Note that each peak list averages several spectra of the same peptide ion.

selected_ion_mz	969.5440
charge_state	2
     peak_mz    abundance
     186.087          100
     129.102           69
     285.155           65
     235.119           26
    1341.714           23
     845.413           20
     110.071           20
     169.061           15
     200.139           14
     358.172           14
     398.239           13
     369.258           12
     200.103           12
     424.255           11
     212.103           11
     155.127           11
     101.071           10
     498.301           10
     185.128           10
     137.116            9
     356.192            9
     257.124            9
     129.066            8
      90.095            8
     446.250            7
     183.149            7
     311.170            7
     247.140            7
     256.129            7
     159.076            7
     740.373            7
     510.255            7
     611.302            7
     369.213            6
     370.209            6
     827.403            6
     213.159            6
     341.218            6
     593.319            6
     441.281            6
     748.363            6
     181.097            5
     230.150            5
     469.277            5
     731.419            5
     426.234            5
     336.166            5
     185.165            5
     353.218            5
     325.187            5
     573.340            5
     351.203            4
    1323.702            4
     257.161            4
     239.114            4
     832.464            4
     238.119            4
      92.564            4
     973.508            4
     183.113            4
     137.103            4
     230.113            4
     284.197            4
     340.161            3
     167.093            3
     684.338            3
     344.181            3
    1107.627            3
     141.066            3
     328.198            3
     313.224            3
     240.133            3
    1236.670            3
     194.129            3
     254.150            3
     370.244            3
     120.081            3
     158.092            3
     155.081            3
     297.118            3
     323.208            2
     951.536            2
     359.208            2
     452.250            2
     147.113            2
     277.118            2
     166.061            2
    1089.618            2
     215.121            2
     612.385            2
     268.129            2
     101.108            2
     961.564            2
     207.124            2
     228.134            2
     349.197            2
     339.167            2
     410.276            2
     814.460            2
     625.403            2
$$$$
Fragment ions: y4 (510.255), y5 +T (611.302), y6 +H (748.363), y7 +P (845.413), y8 +K (973.508), y12 (1341.714), b2 +GQ (186.087), b3 +V (285.155), b4 +L (398.239), b5 +A (469.277), y7-18 (827.403), y12-18 (1323.702), b2-17 (169.061), b3-17 (268.129), b5-17 (452.250), a2 (158.092), a3 (257.161), a4 (370.244), a5 (441.281), internal PGT-18 (238.119), internal PGT (256.129), internal VLA (284.197), internal LAK (313.224), internal PHT (336.166), internal QVL (341.218), internal PGTI (369.213), internal LAKP (410.276), internal PHTKFE (740.373), Q immonium (101.071), K immonium (101.108), H immonium (110.071), F immonium (120.081)
Candidate sequences:
- GQVLAKPGTIKPHTKFES, 99%
PTMs: none | Bond coverage: 10 of 17

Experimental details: The sample was obtained from Escherichia coli. Fragmentation | HCD.